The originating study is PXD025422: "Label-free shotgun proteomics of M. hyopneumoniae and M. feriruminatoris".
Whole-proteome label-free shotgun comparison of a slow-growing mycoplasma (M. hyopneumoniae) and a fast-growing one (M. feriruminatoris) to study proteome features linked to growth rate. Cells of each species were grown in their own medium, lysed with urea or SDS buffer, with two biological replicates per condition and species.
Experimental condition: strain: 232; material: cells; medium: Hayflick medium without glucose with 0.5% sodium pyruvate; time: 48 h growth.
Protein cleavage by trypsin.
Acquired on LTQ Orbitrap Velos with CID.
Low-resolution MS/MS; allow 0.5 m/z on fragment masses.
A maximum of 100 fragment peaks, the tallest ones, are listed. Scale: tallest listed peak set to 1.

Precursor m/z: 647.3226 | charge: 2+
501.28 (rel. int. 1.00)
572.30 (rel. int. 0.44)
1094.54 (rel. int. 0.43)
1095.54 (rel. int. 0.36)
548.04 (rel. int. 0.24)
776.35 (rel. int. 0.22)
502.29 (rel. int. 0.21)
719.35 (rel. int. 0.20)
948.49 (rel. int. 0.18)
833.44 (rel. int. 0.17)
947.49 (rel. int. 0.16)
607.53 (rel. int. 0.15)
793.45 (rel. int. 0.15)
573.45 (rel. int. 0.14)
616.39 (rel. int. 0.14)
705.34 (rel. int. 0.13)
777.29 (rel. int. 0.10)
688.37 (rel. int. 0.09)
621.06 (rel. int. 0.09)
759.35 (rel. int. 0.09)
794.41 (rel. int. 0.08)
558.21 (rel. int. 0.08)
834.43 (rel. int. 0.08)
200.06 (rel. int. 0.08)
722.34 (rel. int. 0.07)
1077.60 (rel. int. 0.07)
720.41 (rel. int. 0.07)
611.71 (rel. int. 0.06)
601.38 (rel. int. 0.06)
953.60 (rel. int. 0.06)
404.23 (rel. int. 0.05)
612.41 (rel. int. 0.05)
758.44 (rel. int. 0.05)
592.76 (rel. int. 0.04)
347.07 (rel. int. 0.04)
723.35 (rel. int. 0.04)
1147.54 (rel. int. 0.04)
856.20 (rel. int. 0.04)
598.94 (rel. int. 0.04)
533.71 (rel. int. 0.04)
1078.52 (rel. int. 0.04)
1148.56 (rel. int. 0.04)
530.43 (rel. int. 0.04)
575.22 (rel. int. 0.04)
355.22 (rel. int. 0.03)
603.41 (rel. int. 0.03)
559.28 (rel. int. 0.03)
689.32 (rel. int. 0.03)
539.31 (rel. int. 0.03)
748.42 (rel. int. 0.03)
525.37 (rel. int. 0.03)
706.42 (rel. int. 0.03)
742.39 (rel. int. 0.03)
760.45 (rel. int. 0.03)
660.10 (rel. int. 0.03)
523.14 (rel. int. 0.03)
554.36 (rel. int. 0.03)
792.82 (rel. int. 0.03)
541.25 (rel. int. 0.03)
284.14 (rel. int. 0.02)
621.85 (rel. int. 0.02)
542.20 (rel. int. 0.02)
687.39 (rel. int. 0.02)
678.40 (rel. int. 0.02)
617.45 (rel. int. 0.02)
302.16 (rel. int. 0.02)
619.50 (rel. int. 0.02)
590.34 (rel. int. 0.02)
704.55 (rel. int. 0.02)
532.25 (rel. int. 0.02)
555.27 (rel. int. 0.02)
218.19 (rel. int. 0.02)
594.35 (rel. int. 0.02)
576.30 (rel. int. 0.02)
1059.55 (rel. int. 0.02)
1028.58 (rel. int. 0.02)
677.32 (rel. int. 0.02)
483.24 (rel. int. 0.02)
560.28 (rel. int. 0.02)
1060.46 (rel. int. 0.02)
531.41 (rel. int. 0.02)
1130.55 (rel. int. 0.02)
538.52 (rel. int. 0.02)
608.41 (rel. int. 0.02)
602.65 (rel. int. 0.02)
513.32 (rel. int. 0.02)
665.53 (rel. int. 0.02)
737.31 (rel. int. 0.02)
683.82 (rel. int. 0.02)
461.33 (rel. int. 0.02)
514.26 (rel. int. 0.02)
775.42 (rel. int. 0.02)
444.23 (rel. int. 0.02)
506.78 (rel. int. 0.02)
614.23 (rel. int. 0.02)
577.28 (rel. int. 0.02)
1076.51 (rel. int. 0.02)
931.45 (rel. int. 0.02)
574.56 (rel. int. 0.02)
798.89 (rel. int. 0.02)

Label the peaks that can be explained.
218.19 = y2 | 404.23 = y3 | 501.28 = y4 | 572.30 = y5 | 719.35 = y6 | 833.44 = y7 | 947.49 = y8 | 1094.54 = y9 | 548.04 = y9^2 | 200.06 = b2 | 347.07 = b3 | 575.22 = b5 | 722.34 = b6 | 793.45 = b7 | 1147.54 = b10 | 1077.60 = y9-17 | 558.21 = b5-17 | 705.34 = b6-17 | 776.35 = b7-17 | 502.29 = y4 iso1 | 559.28 = b5-17 iso1 | 573.45 = y5 iso1 | 706.42 = b6-17 iso1 | 720.41 = y6 iso1 | 723.35 = b6 iso1 | 777.29 = b7-17 iso1 | 794.41 = b7 iso1 | 834.43 = y7 iso1 | 1078.52 = y9-17 iso1 | 1095.54 = y9 iso1

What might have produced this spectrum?
AQFNNFAPWAK (prob. 99%)

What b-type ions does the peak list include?
b2, b3, b5, b6, b7 and b10.